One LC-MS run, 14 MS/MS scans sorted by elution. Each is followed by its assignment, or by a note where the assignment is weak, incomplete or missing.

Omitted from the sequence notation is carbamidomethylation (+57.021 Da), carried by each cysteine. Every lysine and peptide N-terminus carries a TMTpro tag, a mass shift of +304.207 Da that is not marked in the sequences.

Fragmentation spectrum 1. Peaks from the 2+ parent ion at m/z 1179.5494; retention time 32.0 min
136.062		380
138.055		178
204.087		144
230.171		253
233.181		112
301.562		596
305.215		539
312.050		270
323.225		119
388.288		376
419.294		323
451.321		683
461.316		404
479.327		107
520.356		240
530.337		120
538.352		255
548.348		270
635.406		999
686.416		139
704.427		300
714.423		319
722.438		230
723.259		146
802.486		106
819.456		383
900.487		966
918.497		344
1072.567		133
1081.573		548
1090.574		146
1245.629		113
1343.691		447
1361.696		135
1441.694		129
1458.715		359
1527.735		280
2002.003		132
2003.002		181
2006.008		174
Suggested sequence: RSPSADQS[Phospho]LDDS[Phospho]PSK [leaning]; else RSPS[Phospho]ADQSLDDS[Phospho]PSK [doubtful]; else RS[Phospho]PSADQSLDDS[Phospho]PSK [doubtful]
Same sequence; the site is what is uncertain.
Labelled peaks, assuming the first:
* 305.215 = tag ion
* 451.321 = y1
* 461.316 = b1
* 520.356 = a2
* 530.337 = b2-H2O
* 538.352 = y2
* 548.348 = b2
* 635.406 = y3
* 704.427 = y4-H3PO4
* 714.423 = b4-H2O
* 819.456 = y5-H3PO4
* 900.487 = b6-H2O
* 918.497 = b6
* 1343.691 = b10-H3PO4
* 1458.715 = b11-H3PO4

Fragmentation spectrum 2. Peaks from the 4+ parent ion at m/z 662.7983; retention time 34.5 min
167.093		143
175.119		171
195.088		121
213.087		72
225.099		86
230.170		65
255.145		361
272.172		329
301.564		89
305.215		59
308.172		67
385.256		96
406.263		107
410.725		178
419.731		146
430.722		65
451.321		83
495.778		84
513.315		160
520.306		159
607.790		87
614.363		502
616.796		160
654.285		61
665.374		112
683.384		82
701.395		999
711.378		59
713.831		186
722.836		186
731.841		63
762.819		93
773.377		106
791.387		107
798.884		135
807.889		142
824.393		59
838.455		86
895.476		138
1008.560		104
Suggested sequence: TNS[Phospho]SDSERS[Phospho]PDLGHSTQIPR [doubtful]; else TNSS[Phospho]DSERS[Phospho]PDLGHSTQIPR [doubtful]; else TNSSDS[Phospho]ERS[Phospho]PDLGHSTQIPR [doubtful]; else TNS[Phospho]SDS[Phospho]ERSPDLGHSTQIPR [doubtful]
Same sequence; the site is what is uncertain.
Labelled peaks, assuming the first:
* 167.093 = int(GH-CO)
* 175.119 = y1
* 195.088 = int(GH)
* 213.087 = int(PD)
* 225.099 = int(HS)
* 255.145 = y2-NH3
* 272.172 = y2
* 305.215 = tag ion
* 308.172 = int(LGH)
* 385.256 = y3
* 406.263 = b1
* 410.725 = y7-H2O++
* 419.731 = y7++
* 495.778 = y9-H2O++
* 513.315 = y4
* 520.306 = b2
* 614.363 = y5
* 683.384 = y6-H2O
* 701.395 = y6
* 791.387 = b5-H3PO4
* 838.455 = y7
* 895.476 = y8
* 1008.560 = y9

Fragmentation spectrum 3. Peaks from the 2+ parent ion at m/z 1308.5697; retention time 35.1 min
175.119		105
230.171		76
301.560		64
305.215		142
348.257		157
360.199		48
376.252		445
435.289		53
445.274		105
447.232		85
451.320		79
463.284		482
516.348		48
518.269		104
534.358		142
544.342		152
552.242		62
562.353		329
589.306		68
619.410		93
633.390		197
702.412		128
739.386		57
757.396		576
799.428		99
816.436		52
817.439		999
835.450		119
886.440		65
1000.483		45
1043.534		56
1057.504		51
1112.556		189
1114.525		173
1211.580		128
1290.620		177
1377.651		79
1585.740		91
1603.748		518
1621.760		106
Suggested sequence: ASVAS[Phospho]DPES[Phospho]PPGGNEPAAASGQR [confident]
Labelled peaks:
* 175.119 = y1
* 305.215 = tag ion
* 348.257 = a1
* 360.199 = y3
* 376.252 = b1
* 435.289 = a2
* 445.274 = b2-H2O
* 447.232 = y4
* 463.284 = b2
* 518.269 = y5
* 534.358 = a3
* 544.342 = b3-H2O
* 552.242 = int(PPGGNE)
* 562.353 = b3
* 589.306 = y6
* 633.390 = b4
* 702.412 = b5-H3PO4
* 739.386 = y8-H2O
* 757.396 = y8
* 817.439 = b6-H3PO4
* 886.440 = y9
* 1000.483 = y10
* 1043.534 = b8-H3PO4
* 1057.504 = y11
* 1114.525 = y12
* 1211.580 = y13
* 1290.620 = y14-H2O
* 1377.651 = y15-H3PO4
* 1603.748 = y17-H3PO4

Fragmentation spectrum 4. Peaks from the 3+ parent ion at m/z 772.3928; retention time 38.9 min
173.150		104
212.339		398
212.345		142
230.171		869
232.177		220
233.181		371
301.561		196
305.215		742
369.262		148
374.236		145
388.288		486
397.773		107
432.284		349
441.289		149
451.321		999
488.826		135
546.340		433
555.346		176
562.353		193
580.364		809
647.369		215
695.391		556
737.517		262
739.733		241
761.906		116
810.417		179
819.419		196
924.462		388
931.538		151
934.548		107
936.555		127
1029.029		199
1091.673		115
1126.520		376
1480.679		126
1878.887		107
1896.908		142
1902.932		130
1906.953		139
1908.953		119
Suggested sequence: KGS[Phospho]LDSDNDDEK [confident]
Labelled peaks:
* 305.215 = tag ion
* 369.262 = b1++
* 397.773 = b2++
* 432.284 = b3-H3PO4++
* 451.321 = y1
* 488.826 = b4-H3PO4++
* 546.340 = b5-H3PO4++
* 562.353 = y2-H2O
* 580.364 = y2
* 647.369 = b7-H3PO4++
* 695.391 = y3
* 737.517 = b1
* 739.733 = prec-H3PO4+++
* 761.906 = b9-H3PO4++
* 810.417 = y4
* 819.419 = b10-H3PO4++
* 924.462 = y5
* 1091.673 = b5-H3PO4
* 1126.520 = y7
* 1480.679 = y11-H3PO4

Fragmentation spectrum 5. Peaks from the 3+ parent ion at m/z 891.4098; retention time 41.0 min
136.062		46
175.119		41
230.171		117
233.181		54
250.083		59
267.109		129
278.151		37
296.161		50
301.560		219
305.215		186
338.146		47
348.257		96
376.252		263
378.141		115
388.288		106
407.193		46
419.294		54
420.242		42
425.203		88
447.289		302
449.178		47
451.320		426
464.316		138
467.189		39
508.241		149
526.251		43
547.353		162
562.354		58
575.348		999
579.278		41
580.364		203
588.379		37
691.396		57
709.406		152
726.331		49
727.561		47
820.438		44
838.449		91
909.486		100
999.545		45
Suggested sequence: no peptide assigned

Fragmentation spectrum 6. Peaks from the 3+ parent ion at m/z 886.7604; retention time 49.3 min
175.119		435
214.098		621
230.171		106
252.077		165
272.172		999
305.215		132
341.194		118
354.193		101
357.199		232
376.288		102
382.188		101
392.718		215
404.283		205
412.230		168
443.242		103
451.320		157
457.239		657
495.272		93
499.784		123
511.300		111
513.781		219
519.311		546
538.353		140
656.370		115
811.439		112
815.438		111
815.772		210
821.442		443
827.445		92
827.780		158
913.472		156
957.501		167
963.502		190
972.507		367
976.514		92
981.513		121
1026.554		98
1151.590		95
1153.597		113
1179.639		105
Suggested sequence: VDHGAEIITQS[Phospho]PSRSSVAS[Phospho]PR [tentative]; else VDHGAEIITQSPSRSS[Phospho]VAS[Phospho]PR [doubtful]; else VDHGAEIITQSPS[Phospho]RSSVAS[Phospho]PR [doubtful]; else VDHGAEIITQSPSRS[Phospho]SVAS[Phospho]PR [doubtful]
Same sequence; the site is what is uncertain.
Labelled peaks, assuming the first:
* 175.119 = y1
* 272.172 = y2
* 305.215 = tag ion
* 341.194 = y3-H3PO4
* 357.199 = b4++
* 376.288 = a1
* 392.718 = b5++
* 404.283 = b1
* 412.230 = y4-H3PO4
* 457.239 = b6++
* 511.300 = y5-H3PO4
* 513.781 = b7++
* 519.311 = b2
* 656.370 = b3
* 913.472 = b6
* 976.514 = b16-H3PO4++
* 1026.554 = b7

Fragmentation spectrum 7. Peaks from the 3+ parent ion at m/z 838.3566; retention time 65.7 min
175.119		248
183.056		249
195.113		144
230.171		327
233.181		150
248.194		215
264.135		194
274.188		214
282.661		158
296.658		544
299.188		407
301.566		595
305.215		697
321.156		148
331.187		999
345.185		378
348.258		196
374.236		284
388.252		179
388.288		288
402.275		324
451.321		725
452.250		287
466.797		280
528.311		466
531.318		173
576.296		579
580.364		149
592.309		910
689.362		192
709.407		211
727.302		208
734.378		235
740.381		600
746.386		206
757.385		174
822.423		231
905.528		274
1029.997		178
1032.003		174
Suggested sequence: unknown

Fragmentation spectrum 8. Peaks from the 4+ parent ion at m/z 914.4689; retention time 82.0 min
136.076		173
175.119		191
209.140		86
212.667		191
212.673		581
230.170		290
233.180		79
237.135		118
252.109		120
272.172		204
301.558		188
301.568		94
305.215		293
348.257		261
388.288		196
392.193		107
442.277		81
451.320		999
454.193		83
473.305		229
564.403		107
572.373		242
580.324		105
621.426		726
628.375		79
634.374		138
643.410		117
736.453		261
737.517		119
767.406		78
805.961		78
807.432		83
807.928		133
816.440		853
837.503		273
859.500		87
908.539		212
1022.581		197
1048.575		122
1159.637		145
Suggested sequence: KSS[Phospho]SS[Phospho]VHLM[Oxidation]EPQTTVVHNATDGIK [doubtful]; else KS[Phospho]SSS[Phospho]VHLM[Oxidation]EPQTTVVHNATDGIK [doubtful]; else KS[Phospho]S[Phospho]SSVHLM[Oxidation]EPQTTVVHNATDGIK [doubtful]; else KSS[Phospho]S[Phospho]SVHLM[Oxidation]EPQTTVVHNATDGIK [doubtful]
Same sequence; the site is what is uncertain.
Labelled peaks, assuming the first:
* 305.215 = tag ion
* 451.320 = y1
* 564.403 = y2
* 580.324 = y8++
* 621.426 = y3
* 736.453 = y4
* 737.517 = b1
* 837.503 = y5
* 908.539 = y6
* 1022.581 = y7
* 1159.637 = y8

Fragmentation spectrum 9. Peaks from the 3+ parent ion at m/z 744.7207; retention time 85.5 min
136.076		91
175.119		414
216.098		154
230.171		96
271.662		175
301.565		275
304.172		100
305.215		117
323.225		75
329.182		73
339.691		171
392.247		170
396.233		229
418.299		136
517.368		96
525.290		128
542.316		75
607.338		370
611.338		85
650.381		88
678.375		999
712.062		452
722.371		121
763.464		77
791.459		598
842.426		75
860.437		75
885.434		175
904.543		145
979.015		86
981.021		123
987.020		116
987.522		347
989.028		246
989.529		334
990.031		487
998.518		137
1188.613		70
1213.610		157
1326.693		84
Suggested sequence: SSQALLSQLYQS[Phospho]PNRR [fairly confident]
Labelled peaks:
* 136.076 = Y immonium
* 175.119 = y1
* 216.098 = int(SQ)
* 271.662 = y4++
* 305.215 = tag ion
* 329.182 = int(LSQ)
* 392.247 = b1
* 525.290 = y4-NH3
* 542.316 = y4
* 607.338 = b3
* 611.338 = y5-H3PO4
* 650.381 = a4
* 678.375 = b4
* 712.062 = prec-H3PO4+++
* 763.464 = a5
* 791.459 = b5
* 904.543 = b6

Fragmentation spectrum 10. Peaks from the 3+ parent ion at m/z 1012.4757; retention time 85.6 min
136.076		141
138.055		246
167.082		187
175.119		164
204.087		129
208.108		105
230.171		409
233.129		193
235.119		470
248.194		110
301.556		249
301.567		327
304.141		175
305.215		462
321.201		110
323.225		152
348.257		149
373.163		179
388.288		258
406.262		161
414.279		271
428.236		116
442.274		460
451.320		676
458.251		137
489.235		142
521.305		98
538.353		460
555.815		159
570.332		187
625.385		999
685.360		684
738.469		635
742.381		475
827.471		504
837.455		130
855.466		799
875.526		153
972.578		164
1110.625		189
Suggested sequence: HQDGLPYIDDS[Phospho]PSSS[Phospho]PHLSSK [doubtful]; else HQDGLPYIDDSPSS[Phospho]S[Phospho]PHLSSK [doubtful]; else HQDGLPYIDDSPS[Phospho]SS[Phospho]PHLSSK [doubtful]; else HQDGLPY[Phospho]IDDSPSSS[Phospho]PHLSSK [doubtful]
Same sequence; the site is what is uncertain.
Labelled peaks, assuming the first:
* 136.076 = Y immonium
* 235.119 = int(PH)
* 305.215 = tag ion
* 414.279 = a1
* 428.236 = b5++
* 442.274 = b1
* 451.320 = y1
* 489.235 = int(PYID)
* 521.305 = y7-H3PO4++
* 538.353 = y2
* 570.332 = b2
* 625.385 = y3
* 685.360 = b3
* 738.469 = y4
* 742.381 = b4
* 827.471 = a5
* 837.455 = b5-H2O
* 855.466 = b5
* 875.526 = y5
* 972.578 = y6

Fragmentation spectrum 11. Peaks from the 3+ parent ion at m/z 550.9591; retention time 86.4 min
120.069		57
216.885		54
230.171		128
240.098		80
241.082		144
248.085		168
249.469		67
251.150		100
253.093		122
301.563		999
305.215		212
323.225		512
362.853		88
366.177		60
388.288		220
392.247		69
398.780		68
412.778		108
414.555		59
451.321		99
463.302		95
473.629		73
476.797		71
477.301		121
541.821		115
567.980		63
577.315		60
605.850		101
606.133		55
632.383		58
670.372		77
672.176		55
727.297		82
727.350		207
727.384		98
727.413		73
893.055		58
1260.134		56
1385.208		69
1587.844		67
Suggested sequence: unidentified

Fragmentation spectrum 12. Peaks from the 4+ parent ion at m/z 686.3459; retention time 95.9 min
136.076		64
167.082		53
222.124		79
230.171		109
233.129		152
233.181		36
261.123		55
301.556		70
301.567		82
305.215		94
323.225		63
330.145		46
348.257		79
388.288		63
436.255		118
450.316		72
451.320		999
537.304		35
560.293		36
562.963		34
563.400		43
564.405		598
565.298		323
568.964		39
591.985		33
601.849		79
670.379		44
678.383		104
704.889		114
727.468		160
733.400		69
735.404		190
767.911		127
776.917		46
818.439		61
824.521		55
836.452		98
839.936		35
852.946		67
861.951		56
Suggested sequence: MELGTPLRHS[Phospho]GSTS[Phospho]PYLK [leaning]; else MELGTPLRHS[Phospho]GST[Phospho]SPYLK [doubtful]
Same sequence; the site is what is uncertain.
Labelled peaks, assuming the first:
* 136.076 = Y immonium
* 233.129 = int(PY-CO)
* 261.123 = int(PY)
* 305.215 = tag ion
* 436.255 = b1
* 451.320 = y1
* 537.304 = a2
* 564.405 = y2
* 565.298 = b2
* 601.849 = b8++
* 670.379 = b9++
* 678.383 = b3
* 704.889 = b10-H3PO4++
* 727.468 = y3
* 733.400 = b11-H3PO4++
* 735.404 = b4
* 776.917 = b12-H3PO4++
* 818.439 = b5-H2O
* 824.521 = y4
* 836.452 = b5

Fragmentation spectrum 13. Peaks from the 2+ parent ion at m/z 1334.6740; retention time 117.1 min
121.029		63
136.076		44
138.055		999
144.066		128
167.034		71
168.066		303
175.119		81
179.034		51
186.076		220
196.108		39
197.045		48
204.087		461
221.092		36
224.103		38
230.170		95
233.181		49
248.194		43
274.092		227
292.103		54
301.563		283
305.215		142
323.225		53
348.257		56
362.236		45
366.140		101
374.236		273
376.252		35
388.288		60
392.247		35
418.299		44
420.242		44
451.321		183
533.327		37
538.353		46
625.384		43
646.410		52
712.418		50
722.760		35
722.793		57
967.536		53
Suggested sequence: S[Phospho]PPSGSQSLLEGIM[Oxidation]TASSSK [doubtful]; else SPPSGSQSLLEGIM[Oxidation]T[Phospho]ASSSK [doubtful]; else SPPSGSQS[Phospho]LLEGIM[Oxidation]TASSSK [doubtful]; else SPPSGS[Phospho]QSLLEGIM[Oxidation]TASSSK [doubtful]
Same sequence; the site is what is uncertain.
Labelled peaks, assuming the first:
* 305.215 = tag ion
* 451.321 = y1
* 538.353 = y2
* 625.384 = y3
* 712.418 = y4
* 967.536 = y7-CH4SO

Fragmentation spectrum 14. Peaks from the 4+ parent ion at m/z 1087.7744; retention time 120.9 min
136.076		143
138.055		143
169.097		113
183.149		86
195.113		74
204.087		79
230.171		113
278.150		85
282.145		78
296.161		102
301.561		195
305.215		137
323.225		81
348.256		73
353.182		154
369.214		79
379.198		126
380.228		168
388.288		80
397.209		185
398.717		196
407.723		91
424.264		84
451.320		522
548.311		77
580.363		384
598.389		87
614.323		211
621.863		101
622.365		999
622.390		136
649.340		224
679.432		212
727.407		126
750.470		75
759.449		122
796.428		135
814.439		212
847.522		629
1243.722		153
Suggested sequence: GHDLSPLASDILTNTS[Phospho]GSM[Oxidation]DEGDDYLPPTTPAVEK [doubtful]; else GHDLSPLASDILTNTSGS[Phospho]M[Oxidation]DEGDDYLPPTTPAVEK [doubtful]; else GHDLSPLASDILT[Phospho]NTSGSM[Oxidation]DEGDDYLPPTTPAVEK [doubtful]; else GHDLSPLASDILTNT[Phospho]SGSM[Oxidation]DEGDDYLPPTTPAVEK [doubtful]
Same sequence; the site is what is uncertain.
Labelled peaks, assuming the first:
* 136.076 = Y immonium
* 169.097 = int(PA)
* 195.113 = int(PP)
* 278.150 = int(PPT-H2O)
* 296.161 = int(PPT)
* 305.215 = tag ion
* 369.214 = int(SPLA)
* 397.209 = int(PPTT)
* 398.717 = b5-H2O++
* 407.723 = b5++
* 424.264 = y5++
* 451.320 = y1
* 548.311 = b8++
* 580.363 = y2
* 614.323 = b3
* 622.365 = y9++
* 649.340 = b10++
* 679.432 = y3
* 727.407 = b4
* 750.470 = y4
* 796.428 = b5-H2O
* 814.439 = b5
* 847.522 = y5
* 1243.722 = y9

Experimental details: The specimen is from Mus musculus. Sample conditions: material: brain. The sample was digested using trypsin. Measured on Q Exactive HF (HCD).